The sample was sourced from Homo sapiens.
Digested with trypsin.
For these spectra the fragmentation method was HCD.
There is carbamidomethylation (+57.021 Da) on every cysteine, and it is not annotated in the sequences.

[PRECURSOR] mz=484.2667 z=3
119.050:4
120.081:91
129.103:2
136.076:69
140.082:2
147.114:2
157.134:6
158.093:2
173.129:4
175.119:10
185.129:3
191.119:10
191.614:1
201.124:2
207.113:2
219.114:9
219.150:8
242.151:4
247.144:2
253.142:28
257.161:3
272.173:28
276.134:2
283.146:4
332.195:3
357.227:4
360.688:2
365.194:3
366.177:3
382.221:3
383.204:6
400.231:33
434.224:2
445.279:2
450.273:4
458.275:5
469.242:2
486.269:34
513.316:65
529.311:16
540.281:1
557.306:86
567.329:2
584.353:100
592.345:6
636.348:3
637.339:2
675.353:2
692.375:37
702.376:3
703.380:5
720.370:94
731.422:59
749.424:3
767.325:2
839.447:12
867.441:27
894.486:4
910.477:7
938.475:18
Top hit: RSLEAYFAIQPR
Certainty: firm
Runners-up: none
Modifications: none; Monoisotopic mass: 1449.7728 Da; Precursor mass error: +3.7 ppm; Cleavages seen: 9 of 11; Neutral mass: 1449.778 Da; Residues whose order the peaks leave open: R1-L3
Peak identities: 175.119 is y1, 272.173 is y2, 400.231 is y3, 513.316 is y4, 257.161 is y4^2, 584.353 is y5, 731.422 is y6, 894.486 is y7, 357.227 is b3, 486.269 is b4, 557.306 is b5, 720.370 is b6, 360.688 is b6^2, 867.441 is b7, 434.224 is b7^2, 938.475 is b8, 158.093 is y1-17, 382.221 is y3-18, 383.204 is y3-17, 567.329 is y5-17, 469.242 is b4-17, 540.281 is b5-17, 458.275 is a4, 529.311 is a5, 692.375 is a6, 839.447 is a7, 910.477 is a8, 157.134 is internal AI-28, 173.129 is internal SL-28, 185.129 is internal AI, 191.119 is internal FA-28, 201.124 is internal SL, 219.114 is internal FA, 242.151 is internal IQ, 332.195 is internal FAI, 120.081 is Imm-F, 136.076 is Imm-Y